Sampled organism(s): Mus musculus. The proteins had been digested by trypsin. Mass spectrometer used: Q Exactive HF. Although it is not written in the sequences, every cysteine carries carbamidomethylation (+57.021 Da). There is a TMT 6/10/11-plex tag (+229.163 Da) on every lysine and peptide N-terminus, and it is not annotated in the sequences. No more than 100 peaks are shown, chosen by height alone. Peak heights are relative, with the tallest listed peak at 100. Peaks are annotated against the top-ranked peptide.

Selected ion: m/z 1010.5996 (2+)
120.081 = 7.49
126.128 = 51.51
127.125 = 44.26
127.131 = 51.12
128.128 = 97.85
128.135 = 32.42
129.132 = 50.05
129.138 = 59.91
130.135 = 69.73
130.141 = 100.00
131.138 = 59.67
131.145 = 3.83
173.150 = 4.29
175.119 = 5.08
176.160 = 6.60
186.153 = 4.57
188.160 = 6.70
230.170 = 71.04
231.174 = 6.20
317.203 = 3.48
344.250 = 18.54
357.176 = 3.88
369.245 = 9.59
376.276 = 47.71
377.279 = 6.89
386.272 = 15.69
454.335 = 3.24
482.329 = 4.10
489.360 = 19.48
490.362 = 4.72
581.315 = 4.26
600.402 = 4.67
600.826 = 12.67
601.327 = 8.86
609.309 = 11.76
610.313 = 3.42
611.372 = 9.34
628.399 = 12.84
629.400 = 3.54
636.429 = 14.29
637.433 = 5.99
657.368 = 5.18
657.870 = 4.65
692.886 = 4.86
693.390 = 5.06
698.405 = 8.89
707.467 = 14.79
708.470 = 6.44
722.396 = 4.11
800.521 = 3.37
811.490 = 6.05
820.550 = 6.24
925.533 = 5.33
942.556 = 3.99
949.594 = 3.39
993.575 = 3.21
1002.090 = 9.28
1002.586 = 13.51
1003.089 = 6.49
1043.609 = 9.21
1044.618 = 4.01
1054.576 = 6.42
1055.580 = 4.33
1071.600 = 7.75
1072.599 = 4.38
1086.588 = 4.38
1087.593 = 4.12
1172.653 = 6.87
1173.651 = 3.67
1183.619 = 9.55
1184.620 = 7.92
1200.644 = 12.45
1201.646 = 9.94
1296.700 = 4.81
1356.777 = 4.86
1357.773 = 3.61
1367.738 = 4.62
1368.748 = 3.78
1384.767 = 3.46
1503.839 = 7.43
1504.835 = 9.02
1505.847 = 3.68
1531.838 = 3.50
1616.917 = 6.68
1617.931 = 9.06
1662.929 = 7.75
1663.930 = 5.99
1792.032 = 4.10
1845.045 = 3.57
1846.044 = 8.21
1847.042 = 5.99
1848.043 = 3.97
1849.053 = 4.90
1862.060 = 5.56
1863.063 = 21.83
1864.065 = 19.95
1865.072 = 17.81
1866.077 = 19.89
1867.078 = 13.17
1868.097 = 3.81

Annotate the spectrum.
- 130.141: tag reporter
- 128.128: tag reporter
- 230.170: cleaved tag
- 130.135: tag reporter
- 129.138: tag reporter
- 131.138: tag reporter
- 126.128: tag reporter
- 127.131: tag reporter
- 129.132: tag reporter
- 376.276: y1
- 127.125: tag reporter
- 128.135: tag reporter
- 489.360: y2
- 386.272: b1
- 707.467: y4
- 636.429: y3
- 1002.586: p-NH3 2+ 13C
- 628.399: b3
- 600.826: b8 2+
- 1200.644: b8
- 1201.646: b8 13C
- 1183.619: b8-NH3
- 611.372: b3-NH3
- 1002.090: p-NH3 2+
- 1043.609: a7
- 1617.931: y12-H2O 13C
- 1504.835: y11-H2O 13C
- 698.405: b4-NH3
- 601.327: b8 2+ 13C
- 1184.620: b8-NH3 13C
- 1071.600: b7
- 120.081: imm. F
- 1503.839: y11-H2O
- 377.279: y1 13C
- 1172.653: a8
- 1616.917: y12-H2O
- 1003.089: p-NH3 2+ 13C2
- 708.470: y4 13C
- 1054.576: b7-NH3
- 820.550: y5
- 231.174: cleaved tag 13C
- 811.490: b5-NH3
- 637.433: y3 13C
- 925.533: b6-NH3
- 657.368: b9 2+
- 693.390: b10 2+ 13C
- 1356.777: a10
- 692.886: b10 2+
- 1296.700: b9-NH3
- 490.362: y2 13C
- 600.402: a3
- 657.870: b9 2+ 13C
- 1367.738: b10-NH3
- 1072.599: b7 13C
- 1055.580: b7-NH3 13C
- 482.329: b2-NH3
- 1044.618: a7 13C
- 942.556: b6
- 357.176: internal-LNE
- 131.145: tag reporter
- 1368.748: b10-NH3 13C
- 1505.847: y11-H2O 13C2
- 1173.651: a8 13C
- 1357.773: a10 13C
- 629.400: b3 13C
- 1531.838: b11
- 1384.767: b10
- 949.594: y6

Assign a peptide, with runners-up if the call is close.
RIESLNEEIAFLK, 0.99

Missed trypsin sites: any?
The enzyme failed to cut after R1, giving a count of 1.

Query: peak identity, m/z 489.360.
You are looking at y2 at m/z 489.360, which corresponds to the last 2 residues (LK), charge 1+.